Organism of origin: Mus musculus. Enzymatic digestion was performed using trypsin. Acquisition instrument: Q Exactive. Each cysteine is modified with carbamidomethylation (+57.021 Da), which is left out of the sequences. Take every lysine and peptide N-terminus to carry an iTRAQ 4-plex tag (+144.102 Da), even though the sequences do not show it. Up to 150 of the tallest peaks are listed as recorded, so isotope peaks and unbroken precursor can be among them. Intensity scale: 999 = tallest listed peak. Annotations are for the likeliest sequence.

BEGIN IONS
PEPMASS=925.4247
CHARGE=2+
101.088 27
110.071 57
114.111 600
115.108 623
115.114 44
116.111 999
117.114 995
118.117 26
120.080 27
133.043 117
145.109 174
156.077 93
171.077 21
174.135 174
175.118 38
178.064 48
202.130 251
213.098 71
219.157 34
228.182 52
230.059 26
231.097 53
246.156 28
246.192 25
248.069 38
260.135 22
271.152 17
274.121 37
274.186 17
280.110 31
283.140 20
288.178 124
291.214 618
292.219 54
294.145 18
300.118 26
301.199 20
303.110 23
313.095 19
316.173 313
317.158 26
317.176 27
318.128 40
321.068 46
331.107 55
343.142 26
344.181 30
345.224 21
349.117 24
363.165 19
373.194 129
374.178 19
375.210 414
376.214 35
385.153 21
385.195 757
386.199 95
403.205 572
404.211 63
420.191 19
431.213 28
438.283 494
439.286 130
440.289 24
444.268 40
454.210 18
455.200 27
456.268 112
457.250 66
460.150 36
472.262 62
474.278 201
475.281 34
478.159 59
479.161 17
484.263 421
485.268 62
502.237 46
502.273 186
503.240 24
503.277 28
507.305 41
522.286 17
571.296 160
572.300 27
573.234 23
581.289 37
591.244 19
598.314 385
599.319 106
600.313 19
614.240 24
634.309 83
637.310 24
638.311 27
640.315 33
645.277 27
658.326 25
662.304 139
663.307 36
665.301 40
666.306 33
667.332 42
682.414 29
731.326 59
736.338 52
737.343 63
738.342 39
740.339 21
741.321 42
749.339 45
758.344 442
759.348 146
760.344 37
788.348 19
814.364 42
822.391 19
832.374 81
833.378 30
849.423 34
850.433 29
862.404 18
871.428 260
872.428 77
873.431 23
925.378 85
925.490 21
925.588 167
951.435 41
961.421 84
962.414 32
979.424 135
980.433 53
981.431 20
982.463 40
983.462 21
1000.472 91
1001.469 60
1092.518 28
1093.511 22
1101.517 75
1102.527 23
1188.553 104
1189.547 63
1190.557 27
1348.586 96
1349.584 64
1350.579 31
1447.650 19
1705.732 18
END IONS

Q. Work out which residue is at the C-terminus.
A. The residue is lysine (K).

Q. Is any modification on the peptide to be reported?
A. Negative.

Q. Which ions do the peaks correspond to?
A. 114.111 tag reporter, 115.108 tag reporter, 115.114 tag reporter, 116.111 tag reporter, 117.114 tag reporter, 118.117 tag reporter isotope, 120.080 immonium F, 133.043 immonium C(cam), 145.109 intact tag, 174.135 a_1, 202.130 b_1, 230.059 internal CS-H2O, 231.097 internal TE, 248.069 internal CS, 274.121 internal LC, 274.186 y_1-NH3, 288.178 a_2, 291.214 y_1, 292.219 y_1 isotope, 300.118 internal STE-H2O, 316.173 b_2, 317.176 b_2 isotope, 318.128 internal STE, 321.068 internal CC, 331.107 internal CST-H2O, 344.181 internal TEL, 349.117 internal CST, 375.210 a_3, 376.214 a_3 isotope, 385.195 b_3-H2O, 386.199 b_3-H2O isotope, 403.205 b_3, 404.211 b_3 isotope, 431.213 internal STEL, 438.283 y_2, 439.286 y_2 isotope, 440.289 y_2 2nd isotope, 474.278 a_4, 475.281 a_4 isotope, 478.159 internal CSTE, 479.161 internal CSTE isotope, 484.263 b_4-H2O, 485.268 b_4-H2O isotope, 502.273 b_4, 503.277 b_4 isotope, 581.289 y_3-NH3, 598.314 y_3, 599.319 y_3 isotope, 634.309 a_5, 645.277 b_5-NH3, 662.304 b_5, 663.307 b_5 isotope, 731.326 b_6-H2O, 741.321 y_4-NH3, 749.339 b_6, 758.344 y_4, 759.348 y_4 isotope, 832.374 b_7-H2O, 833.378 b_7-H2O isotope, 871.428 y_5, 872.428 y_5 isotope, 873.431 y_5 2nd isotope, 951.435 a_8, 961.421 b_8-H2O, 979.424 b_8, 980.433 b_8 isotope, 981.431 b_8 2nd isotope, 982.463 y_6-H2O, 983.462 y_6-H2O isotope, 1000.472 y_6, 1001.469 y_6 isotope, 1092.518 b_9, 1101.517 y_7, 1102.527 y_7 isotope, 1188.553 y_8, 1189.547 y_8 isotope, 1190.557 y_8 2nd isotope, 1348.586 y_9, 1349.584 y_9 isotope, 1350.579 y_9 2nd isotope, 1447.650 y_10

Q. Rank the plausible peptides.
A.
  GNSVCSTELCCFK - very high

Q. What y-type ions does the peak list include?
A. y1, y2, y3, y4, y5, y6, y7, y8, y9 and y10.

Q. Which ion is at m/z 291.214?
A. Ion y_1 is the peak at m/z 291.214: the last residue (K), charge 1+.